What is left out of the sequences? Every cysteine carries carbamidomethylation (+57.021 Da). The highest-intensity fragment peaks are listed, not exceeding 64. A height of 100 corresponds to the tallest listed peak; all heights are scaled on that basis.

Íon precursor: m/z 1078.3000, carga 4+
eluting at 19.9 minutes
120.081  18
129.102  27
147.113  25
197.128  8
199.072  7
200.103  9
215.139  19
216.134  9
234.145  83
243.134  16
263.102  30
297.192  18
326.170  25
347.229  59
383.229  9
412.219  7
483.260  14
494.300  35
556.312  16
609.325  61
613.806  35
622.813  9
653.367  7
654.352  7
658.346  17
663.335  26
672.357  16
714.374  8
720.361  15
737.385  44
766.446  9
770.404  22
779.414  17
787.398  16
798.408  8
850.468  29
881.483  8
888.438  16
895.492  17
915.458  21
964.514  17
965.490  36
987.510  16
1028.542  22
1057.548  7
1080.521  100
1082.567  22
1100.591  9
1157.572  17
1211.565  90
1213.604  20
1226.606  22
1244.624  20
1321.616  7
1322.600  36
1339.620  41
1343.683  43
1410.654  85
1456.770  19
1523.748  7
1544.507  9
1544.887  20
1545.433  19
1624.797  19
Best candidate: FDPAKLDQIESVITATSANTQLVLETLAQMDDLQDFLSK picked at isotope +1 (favoured); FDPAKLDQIESVITATSAN[+0.9840]TQLVLETLAQMDDLQDFLSK (outside chance); FDPAKLDQIESVITATSANTQ[+0.9840]LVLETLAQMDDLQDFLSK (outside chance)
Protein: Inter-alpha-trypsin inhibitor heavy chain H2 (ITIH2, P19823); Protein's organism: Homo sapiens; Neutral mass: 4309.171 Da (M+1 peak)
Interpreted peaks for the first candidate: 1080.521 (y(9)) | 1211.565 (y(10)) | 1410.654 (y(12)) | 234.145 (y(2)) | 609.325 (y(5)) | 347.229 (y(3)) | 737.385 (y(6)) | 1343.683 (b(12)) | 1339.620 (y(11)) | 965.490 (y(8)) | 1322.600 (y(11)-NH3) | 494.300 (y(4)) | 613.806 (b(11)-H2O 2+) | 263.102 (b(2)) | 850.468 (y(7)) | 129.102 (y(1)-H2O) | 663.335 (b(12)-H2O 2+) | 147.113 (y(1)) | 1028.542 (b(9)) | 770.404 (b(14)-H2O 2+) | 1226.606 (b(11)-H2O) | 915.458 (b(8)) | 1244.624 (b(11)) | 215.139 (internal-IT) | 1456.770 (b(13)) | 1624.797 (y(14)) | 297.192 (internal-PAK) | 120.081 (immonium F) | 779.414 (b(14) 2+) | 243.134 (internal-IE) | 787.398 (b(7)) | 720.361 (y(6)-NH3) | 622.813 (b(11) 2+) | 216.134 (y(2)-H2O) | 200.103 (internal-AQ) | 197.128 (internal-IT-H2O) | 1523.748 (y(13)) | 1321.616 (y(11)-H2O) | 653.367 (internal-PAKLDQ) | 412.219 (internal-DPAK)

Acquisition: This one is from Homo sapiens. Digested with trypsin. The data were collected using HCD fragmentation.